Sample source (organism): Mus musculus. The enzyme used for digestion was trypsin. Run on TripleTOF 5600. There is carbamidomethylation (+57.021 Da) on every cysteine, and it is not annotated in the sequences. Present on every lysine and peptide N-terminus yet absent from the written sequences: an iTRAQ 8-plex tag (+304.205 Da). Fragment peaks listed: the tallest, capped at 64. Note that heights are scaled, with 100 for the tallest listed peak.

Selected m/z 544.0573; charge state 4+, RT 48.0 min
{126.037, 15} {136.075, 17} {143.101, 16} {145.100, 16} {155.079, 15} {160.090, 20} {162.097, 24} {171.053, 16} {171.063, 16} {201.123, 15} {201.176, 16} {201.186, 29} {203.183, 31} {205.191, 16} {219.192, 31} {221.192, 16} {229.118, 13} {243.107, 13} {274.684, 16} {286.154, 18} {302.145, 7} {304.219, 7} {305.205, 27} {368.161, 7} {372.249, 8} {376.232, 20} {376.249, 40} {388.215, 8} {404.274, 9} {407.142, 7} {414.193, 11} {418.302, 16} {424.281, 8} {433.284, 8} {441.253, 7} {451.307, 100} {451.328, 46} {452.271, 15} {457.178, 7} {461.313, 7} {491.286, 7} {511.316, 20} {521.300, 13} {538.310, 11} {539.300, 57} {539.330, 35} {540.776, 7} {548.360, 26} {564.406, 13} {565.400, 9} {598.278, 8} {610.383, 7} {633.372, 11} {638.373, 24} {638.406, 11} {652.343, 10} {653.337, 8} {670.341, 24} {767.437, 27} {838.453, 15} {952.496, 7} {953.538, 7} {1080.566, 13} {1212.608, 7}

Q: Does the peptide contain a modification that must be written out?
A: The answer is no.

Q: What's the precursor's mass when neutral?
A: With 1.00728 as the proton mass, (m/z − 1.00728) × 4 = 2172.200 Da.

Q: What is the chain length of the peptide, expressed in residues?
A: Number of residues: 14.

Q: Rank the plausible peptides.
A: AYVEANQMLGDLIK (99%)

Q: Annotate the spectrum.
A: [(136.075, "imm. Y"), (376.249, "b1+"), (511.316, "a2+"), (521.300, "b2-H2O+"), (564.406, "y2+"), (610.383, "a3+"), (638.373, "b3+"), (767.437, "b4+"), (838.453, "b5+"), (952.496, "b6+"), (1080.566, "b7+")]